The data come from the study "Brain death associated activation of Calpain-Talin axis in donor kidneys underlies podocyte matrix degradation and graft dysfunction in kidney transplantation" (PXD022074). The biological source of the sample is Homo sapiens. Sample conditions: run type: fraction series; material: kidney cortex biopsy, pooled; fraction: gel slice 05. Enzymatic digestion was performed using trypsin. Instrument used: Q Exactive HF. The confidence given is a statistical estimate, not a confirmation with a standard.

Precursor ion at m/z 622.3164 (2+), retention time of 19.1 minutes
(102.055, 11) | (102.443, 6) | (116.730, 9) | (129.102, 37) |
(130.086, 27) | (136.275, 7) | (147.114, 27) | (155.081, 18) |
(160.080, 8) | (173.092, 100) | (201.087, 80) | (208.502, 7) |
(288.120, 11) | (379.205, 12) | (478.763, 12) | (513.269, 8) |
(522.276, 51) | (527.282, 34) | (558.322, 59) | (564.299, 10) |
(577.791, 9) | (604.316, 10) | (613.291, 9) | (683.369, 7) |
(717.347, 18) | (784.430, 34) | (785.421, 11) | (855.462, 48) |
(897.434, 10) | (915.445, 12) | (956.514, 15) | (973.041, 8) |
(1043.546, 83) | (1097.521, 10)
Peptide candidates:
1) AESTATRPGPEK (99%)
PTMs: none; Precursor mass error: -1.8 ppm; Cleavages seen: 6 of 11; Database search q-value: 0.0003; Protein match: Multidrug and toxin extrusion protein 2 (SLC47A2, Q86VL8); Location: 513-524; Species: Homo sapiens
Fragment annotation: 102.055 = imm E; 129.102 = y_1-H2O; 130.086 = y_1-NH3; 147.114 = y_1; 155.081 = int PG; 173.092 = a_2; 201.087 = b_2; 288.120 = b_3; 478.763 = y_9^2; 513.269 = y_10-H2O^2; 522.276 = y_10^2; 527.282 = y_5; 577.791 = y_11-H2O^2; 717.347 = b_7; 784.430 = y_7; 855.462 = y_8; 956.514 = y_9; 1043.546 = y_10; 1097.521 = b_11